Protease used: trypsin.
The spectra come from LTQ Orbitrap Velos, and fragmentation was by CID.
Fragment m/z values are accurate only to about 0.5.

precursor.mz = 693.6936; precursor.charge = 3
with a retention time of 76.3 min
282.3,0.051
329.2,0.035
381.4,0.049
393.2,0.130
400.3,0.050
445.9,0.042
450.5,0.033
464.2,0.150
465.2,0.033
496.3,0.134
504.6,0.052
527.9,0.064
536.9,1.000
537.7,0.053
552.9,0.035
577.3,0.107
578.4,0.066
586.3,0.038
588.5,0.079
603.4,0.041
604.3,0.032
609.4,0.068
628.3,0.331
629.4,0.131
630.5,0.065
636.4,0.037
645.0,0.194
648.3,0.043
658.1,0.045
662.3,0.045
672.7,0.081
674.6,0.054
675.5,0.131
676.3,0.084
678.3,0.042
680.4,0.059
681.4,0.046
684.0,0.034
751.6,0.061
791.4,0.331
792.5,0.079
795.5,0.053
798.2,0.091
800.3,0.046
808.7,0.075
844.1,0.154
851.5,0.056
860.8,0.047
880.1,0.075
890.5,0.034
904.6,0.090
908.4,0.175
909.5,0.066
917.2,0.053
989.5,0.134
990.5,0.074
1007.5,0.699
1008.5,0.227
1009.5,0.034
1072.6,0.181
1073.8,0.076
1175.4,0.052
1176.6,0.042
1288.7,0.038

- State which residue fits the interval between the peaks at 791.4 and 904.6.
  Observed difference: 113.2. Matching residue: leucine or isoleucine (L/I). Residue mass: 113.1.

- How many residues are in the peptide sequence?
  Its length is 19 residues.

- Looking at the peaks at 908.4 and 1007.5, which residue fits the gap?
  gap=99.1; residue=valine (V); residue mass=99.1

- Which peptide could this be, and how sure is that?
  1. VLM(ox)QDFTGVPAIVDLAAM(ox)R, 0.99

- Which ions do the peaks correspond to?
  393.2 → y3
464.2 → y4
577.3 → y5
791.4 → y7
904.6 → y8
1072.6 → y10
536.9 → y10++
603.4 → b5
908.4 → b8
1007.5 → b9
552.9 → b10++
1288.7 → b12
645.0 → b12++
844.1 → b16++
989.5 → b9-H2O
465.2 → y4 isotope
792.5 → y7 isotope
909.5 → b8 isotope
1008.5 → b9 isotope
1073.8 → y10 isotope